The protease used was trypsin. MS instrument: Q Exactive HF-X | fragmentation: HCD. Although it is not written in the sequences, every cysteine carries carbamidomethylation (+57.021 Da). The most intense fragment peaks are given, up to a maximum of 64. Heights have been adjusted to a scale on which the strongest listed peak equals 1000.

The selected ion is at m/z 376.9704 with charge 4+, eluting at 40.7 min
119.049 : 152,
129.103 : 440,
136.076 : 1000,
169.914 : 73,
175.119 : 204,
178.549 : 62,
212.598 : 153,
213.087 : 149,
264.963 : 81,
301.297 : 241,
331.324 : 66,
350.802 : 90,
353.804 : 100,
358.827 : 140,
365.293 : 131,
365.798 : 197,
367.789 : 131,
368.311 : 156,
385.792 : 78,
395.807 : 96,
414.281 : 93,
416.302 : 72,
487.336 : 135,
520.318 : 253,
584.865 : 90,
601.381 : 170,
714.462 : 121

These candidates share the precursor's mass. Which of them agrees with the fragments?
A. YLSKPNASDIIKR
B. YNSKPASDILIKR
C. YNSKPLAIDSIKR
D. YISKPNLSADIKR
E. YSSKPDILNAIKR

The answer is YSSKPDILNAIKR, option E.

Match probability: 99%
Fragment assignments: 136.076: Y immonium, 175.119: y1, 213.087: internal-PD, 414.281: y7²⁺, 416.302: y3, 487.336: y4, 520.318: y9²⁺, 601.381: y5, 714.462: y6